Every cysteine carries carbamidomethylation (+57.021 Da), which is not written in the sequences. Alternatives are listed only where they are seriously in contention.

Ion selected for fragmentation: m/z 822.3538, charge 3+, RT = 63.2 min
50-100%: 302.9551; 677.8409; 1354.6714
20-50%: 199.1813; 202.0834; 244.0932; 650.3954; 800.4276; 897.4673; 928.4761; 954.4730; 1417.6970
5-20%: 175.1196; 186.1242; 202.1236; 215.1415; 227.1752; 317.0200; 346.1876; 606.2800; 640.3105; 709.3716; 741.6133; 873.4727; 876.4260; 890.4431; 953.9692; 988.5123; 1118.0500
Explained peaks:
- 175.1196: y1
- 244.0932: b2
- 650.3954: y5
- 677.8409: y11++
- 928.4761: y7
- 1354.6714: y11
Interpretation: DQEEEMDYAPDDVYDYKIAR
Match confidence: 90%
Modified residues: none; Molecular formula: C106H153N25O41S; Calculated mass: 2464.0377 Da; Residues whose order the peaks leave open: D1-Q2, E3-A9, P10-V13, Y14-D15, Y16-A19

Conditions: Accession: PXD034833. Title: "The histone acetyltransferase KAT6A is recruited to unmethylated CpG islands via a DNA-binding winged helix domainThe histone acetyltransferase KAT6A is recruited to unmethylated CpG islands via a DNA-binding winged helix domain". Sample species: Homo sapiens. Recorded for this sample: strain: HEK293; material: cells; extract: FLAG immunoprecipitation. The proteins were cleaved with trypsin. The fragmentation method was HCD, and the measurements were made on Q Exactive HF.